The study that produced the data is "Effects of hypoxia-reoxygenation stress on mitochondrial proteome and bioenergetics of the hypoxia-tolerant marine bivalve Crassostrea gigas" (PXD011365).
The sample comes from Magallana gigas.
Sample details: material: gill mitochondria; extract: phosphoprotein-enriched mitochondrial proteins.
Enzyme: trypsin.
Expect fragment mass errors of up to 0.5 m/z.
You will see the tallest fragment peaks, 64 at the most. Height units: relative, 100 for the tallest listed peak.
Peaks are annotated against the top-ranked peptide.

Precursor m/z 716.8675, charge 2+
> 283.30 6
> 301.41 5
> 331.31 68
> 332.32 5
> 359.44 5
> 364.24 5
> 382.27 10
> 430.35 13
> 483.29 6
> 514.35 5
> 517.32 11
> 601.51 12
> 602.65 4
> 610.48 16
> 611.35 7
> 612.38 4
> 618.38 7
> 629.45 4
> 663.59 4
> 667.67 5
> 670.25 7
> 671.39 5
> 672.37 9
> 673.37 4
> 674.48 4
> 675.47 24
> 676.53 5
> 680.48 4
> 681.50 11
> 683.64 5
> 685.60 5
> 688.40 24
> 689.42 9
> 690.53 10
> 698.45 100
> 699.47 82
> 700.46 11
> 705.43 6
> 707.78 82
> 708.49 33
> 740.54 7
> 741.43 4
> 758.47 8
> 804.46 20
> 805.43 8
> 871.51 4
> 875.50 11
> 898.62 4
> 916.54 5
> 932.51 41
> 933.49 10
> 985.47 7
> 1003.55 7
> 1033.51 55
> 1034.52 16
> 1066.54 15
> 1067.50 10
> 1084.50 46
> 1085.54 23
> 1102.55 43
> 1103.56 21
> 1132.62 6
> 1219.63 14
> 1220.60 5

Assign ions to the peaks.
y3 +PSK	331.31
y4 +V	430.35
y5 +S	517.32
y6 +T	618.38
y7 +G	675.47
y8 +E	804.46
y9 +A	875.50
y10 +G	932.51
y11 +T	1033.51
y12 +V	1132.62
y13 +S	1219.63
y13++	610.48
b7	629.45
b8 +E	758.47
b10 +GT	916.54
b11 +S	1003.55
b12 +V	1102.55
b3-H2O	283.30
b4-H2O	382.27
b5-H2O	483.29
b8-H2O	740.54
b11-H2O	985.47
b12-H2O	1084.50
parent-H2O++	707.78
y7 M+1	676.53
y8 M+1	805.43
y10 M+1	933.49
y11 M+1	1034.52
b12 M+1	1103.56
y13 M+1	1220.60

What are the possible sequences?
VNSVTGAEGTSVPSK
Posterior probability: 99%
Lower-ranked matches: none in contention

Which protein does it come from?
Spectrin beta chain (CGI_10013845, K1QFR9), residues 2378 to 2392 (not unique: other genes encoding it, 1).

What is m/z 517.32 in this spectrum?
m/z 517.32 corresponds to y5, i.e. the last 5 residues (SVPSK), charge 1+.